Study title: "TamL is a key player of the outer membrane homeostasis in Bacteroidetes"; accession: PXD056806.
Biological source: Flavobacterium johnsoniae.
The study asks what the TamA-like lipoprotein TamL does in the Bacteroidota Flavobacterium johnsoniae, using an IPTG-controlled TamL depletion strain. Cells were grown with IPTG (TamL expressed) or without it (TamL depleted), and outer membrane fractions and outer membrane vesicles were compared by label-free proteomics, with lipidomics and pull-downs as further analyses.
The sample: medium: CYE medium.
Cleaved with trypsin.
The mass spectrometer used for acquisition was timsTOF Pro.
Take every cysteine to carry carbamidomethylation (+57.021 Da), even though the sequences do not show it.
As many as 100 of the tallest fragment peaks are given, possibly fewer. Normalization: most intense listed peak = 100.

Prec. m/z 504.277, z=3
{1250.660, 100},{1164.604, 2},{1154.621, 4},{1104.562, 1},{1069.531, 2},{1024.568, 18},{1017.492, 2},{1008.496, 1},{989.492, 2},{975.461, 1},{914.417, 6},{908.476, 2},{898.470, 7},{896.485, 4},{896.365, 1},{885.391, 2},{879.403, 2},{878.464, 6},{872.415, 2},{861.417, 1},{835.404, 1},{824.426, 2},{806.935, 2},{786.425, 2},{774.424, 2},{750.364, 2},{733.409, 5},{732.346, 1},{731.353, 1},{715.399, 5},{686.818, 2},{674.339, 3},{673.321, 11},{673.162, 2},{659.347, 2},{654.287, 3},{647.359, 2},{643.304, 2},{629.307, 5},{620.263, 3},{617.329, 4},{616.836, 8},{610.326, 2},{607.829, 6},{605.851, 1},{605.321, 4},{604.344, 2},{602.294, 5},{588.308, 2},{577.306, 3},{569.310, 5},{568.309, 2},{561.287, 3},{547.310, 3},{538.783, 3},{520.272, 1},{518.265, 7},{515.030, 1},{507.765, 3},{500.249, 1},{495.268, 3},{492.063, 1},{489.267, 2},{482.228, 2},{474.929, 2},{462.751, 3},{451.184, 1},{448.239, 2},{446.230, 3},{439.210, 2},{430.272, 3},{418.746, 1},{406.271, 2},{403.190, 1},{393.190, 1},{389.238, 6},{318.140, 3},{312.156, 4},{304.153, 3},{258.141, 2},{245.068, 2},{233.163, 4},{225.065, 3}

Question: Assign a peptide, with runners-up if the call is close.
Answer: FIPEKYKTDLEK
Estimated confidence: confident

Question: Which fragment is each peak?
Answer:
y10	1250.66
y8	1024.57
y10-H2O^2	616.84
y7-H2O	878.46
y3	389.24
y6-H2O	715.40
y6	733.41
y10-NH3^2	617.33
a2	233.16
y5	605.32
y7	896.49
b8-H2O^2	495.27
y9^2	577.31
b11-NH3^2	674.34
y2-H2O	258.14
y9-H2O^2	568.31
b9-H2O	1104.56

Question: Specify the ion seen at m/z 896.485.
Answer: What appears at m/z 896.485 is y7, namely the last 7 residues (YKTDLEK), charge 1+.

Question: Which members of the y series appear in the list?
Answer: y3, y5, y6, y7, y8, y9 and y10.

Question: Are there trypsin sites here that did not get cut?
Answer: Missed cleavage count: 2; located after K5 and K7.